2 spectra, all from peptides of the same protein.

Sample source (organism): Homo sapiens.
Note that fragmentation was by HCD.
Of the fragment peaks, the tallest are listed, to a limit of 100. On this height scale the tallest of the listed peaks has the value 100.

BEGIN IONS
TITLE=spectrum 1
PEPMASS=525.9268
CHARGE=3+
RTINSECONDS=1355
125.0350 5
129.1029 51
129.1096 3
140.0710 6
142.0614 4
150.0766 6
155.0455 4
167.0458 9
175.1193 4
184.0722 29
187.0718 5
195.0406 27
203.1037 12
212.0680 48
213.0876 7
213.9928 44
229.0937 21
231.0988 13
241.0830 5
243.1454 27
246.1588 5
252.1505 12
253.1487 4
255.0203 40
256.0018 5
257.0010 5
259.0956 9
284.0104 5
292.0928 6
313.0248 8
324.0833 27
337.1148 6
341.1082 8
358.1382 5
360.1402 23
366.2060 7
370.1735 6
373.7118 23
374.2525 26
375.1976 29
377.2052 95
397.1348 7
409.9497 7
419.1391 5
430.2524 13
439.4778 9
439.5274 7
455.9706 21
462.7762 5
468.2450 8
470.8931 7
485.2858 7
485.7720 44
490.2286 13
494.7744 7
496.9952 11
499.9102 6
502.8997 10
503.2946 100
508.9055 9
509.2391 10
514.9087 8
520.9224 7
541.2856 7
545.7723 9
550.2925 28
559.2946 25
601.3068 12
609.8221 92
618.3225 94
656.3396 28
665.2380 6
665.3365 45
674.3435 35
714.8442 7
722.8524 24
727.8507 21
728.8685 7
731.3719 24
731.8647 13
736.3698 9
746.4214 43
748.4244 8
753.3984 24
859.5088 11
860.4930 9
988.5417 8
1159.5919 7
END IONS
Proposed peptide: NNETEEIKDERAK (confident, 99%)
Annotated peaks:
| m/z | ion |
|---|---|
| 129.1029 | y1-H2O |
| 203.1037 | internal-ET-CO |
| 212.0680 | b2-NH3 |
| 213.0876 | internal-ET-H2O |
| 229.0937 | b2 |
| 231.0988 | internal-ET |
| 241.0830 | internal-EE-H2O |
| 243.1454 | y4-H2O 2+ |
| 252.1505 | y4 2+ |
| 259.0956 | internal-EE |
| 341.1082 | b3-NH3 |
| 358.1382 | b3 |
| 360.1402 | internal-ETE |
| 373.7118 | y6 2+ |
| 374.2525 | y3 |
| 430.2524 | y7 2+ |
| 485.2858 | y4-H2O |
| 485.7720 | y8-H2O 2+ |
| 494.7744 | y8 2+ |
| 503.2946 | y4 |
| 550.2925 | y9-H2O 2+ |
| 559.2946 | y9 2+ |
| 601.3068 | y10-NH3 2+ |
| 609.8221 | y10 2+ |
| 618.3225 | y5 |
| 665.3365 | y11-H2O 2+ |
| 674.3435 | y11 2+ |
| 722.8524 | y12-NH3 2+ |
| 731.3719 | y12 2+ |
| 746.4214 | y6 |
| 859.5088 | y7 |
| 988.5417 | y8 |

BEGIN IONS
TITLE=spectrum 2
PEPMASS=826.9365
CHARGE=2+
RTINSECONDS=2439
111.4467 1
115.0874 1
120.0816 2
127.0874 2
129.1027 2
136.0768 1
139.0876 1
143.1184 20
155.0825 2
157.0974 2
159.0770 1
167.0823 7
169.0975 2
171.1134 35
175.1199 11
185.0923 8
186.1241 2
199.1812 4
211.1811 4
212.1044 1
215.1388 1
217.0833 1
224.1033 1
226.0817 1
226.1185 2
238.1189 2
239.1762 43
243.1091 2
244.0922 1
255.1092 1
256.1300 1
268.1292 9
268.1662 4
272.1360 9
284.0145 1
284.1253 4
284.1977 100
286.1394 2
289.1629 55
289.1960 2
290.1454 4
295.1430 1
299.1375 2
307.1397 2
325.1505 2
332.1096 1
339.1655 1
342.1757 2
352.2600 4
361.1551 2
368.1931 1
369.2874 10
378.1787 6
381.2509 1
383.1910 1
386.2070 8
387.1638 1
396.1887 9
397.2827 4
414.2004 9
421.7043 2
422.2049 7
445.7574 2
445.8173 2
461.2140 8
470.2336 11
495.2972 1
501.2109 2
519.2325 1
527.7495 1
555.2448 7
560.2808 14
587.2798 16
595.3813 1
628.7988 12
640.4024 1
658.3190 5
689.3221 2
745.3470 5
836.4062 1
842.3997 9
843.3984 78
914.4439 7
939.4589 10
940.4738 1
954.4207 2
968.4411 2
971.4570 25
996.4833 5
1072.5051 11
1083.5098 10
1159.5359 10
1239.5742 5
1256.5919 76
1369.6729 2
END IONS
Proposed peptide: GLLLPSTGAPGEVGDNR (confident, 99%)
Annotated peaks:
| m/z | ion |
|---|---|
| 127.0874 | internal-PG-CO |
| 129.1027 | internal-VG-CO |
| 143.1184 | a2 |
| 155.0825 | internal-PG |
| 157.0974 | internal-VG |
| 159.0770 | internal-TG |
| 167.0823 | internal-PS-H2O |
| 169.0975 | internal-AP |
| 171.1134 | b2 |
| 175.1199 | y1 |
| 185.0923 | internal-PS |
| 226.1185 | internal-GAP |
| 268.1292 | internal-PST-H2O |
| 272.1360 | y2-NH3 |
| 284.1253 | internal-PGE |
| 284.1977 | b3 |
| 286.1394 | internal-PST |
| 289.1629 | y2 |
| 369.2874 | a4 |
| 383.1910 | internal-PGEV |
| 387.1638 | y3-NH3 |
| 397.2827 | b4 |
| 414.2004 | internal-PSTGA |
| 422.2049 | y8 2+ |
| 461.2140 | y4 |
| 527.7495 | y11-H2O 2+ |
| 555.2448 | internal-PGEVGD |
| 560.2808 | y5 |
| 628.7988 | y13 2+ |
| 689.3221 | y6 |
| 843.3984 | y8 |
| 914.4439 | y9 |
| 971.4570 | y10 |
| 1072.5051 | y11 |
| 1159.5359 | y12 |
| 1239.5742 | y13-NH3 |
| 1256.5919 | y13 |
| 1369.6729 | y14 |

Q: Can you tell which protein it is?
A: Fibroleukin (FGL2, Q14314).

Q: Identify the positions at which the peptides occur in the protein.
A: NNETEEIKDERAK (24-36), GLLLPSTGAPGEVGDNR (113-129).

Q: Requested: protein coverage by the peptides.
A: In residues: 30 of 439, or 7%.